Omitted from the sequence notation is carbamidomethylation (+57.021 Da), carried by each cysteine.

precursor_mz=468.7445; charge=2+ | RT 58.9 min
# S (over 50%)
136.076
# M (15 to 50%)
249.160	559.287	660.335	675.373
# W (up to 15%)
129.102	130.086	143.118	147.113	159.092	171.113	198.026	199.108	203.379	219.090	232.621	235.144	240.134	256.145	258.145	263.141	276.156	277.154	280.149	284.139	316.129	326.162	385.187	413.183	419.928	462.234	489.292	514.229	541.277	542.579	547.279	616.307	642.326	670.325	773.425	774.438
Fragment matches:
ion	m/z
immonium Y	136.076
a2	249.160
y5	660.335
y4	559.287
y3	462.234
b2	277.154
y1-H2O	129.102
immonium W	159.092
internal PW	284.139
y5-H2O	642.326
y1	147.113
y2	276.156
internal PWE	413.183
internal TPWE	514.229
internal TPW	385.187
y1-NH3	130.086
y2-H2O	258.145
internal TP-CO	171.113
y6	773.425
internal WE	316.129
internal TP	199.108
y4-H2O	541.277
internal PW-CO	256.145
y4++	280.149
Call: YITPWEK, probability 0.99
Elemental formula: C46H65N9O12 | Calculated mass: 935.4753 Da | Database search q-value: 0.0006

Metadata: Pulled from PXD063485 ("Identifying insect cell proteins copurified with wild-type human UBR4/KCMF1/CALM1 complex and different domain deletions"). The biological source of the sample is Trichoplusia ni. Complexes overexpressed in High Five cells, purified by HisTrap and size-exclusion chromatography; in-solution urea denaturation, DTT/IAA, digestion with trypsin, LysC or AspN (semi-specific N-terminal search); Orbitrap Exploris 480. The digesting enzyme was trypsin. Data were collected with HCD fragmentation on Orbitrap Exploris 480.